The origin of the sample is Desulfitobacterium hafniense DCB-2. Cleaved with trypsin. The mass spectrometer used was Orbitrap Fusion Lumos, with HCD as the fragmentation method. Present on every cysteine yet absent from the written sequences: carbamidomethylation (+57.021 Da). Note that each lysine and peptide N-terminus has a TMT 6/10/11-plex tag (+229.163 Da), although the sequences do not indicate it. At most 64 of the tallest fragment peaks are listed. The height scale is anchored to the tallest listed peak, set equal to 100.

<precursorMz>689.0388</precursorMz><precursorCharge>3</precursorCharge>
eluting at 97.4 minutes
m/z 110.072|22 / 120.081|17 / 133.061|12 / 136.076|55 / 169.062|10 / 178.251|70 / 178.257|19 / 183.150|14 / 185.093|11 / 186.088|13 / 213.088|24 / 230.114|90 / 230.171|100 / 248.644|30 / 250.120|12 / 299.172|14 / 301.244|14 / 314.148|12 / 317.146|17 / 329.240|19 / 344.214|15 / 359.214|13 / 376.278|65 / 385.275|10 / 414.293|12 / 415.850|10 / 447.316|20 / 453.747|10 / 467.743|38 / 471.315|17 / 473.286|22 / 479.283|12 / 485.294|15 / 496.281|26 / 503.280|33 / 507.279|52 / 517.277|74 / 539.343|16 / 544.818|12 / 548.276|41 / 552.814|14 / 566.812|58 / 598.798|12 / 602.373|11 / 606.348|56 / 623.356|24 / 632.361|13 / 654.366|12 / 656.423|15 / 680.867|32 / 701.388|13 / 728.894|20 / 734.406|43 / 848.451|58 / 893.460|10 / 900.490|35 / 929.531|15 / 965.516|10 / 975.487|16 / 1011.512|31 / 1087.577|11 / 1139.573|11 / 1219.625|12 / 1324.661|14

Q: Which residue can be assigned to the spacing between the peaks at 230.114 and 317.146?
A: Here the gap is 87.032, a match for serine (S) with its residue mass of 87.032.

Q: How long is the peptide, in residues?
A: Peptide length = 16 residues.

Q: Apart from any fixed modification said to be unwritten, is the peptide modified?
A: No reportable modification.

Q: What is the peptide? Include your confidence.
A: NYVQNYQGQLIVVSPN 99%

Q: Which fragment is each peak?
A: y1 = 133.06, imm. Y = 136.08, y2-NH3 = 213.09, y2 = 230.11, intact tag = 230.17, internal GQL = 299.17, internal QGQ = 314.15, y3 = 317.15, b1 = 344.21, a2 = 479.28, b2 = 507.28, b3 = 606.35, b4 = 734.41, b5 = 848.45, b6 = 1011.51, b7 = 1139.57, b9 = 1324.66

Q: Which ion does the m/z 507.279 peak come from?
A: m/z 507.279: b2, the first 2 residues (NY), charge 1+.

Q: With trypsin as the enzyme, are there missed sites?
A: It has none.

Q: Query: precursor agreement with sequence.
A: Theoretical m/z 689.0354; mass error +5.0 ppm.

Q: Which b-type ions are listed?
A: b1, b2, b3, b4, b5, b6, b7 and b9.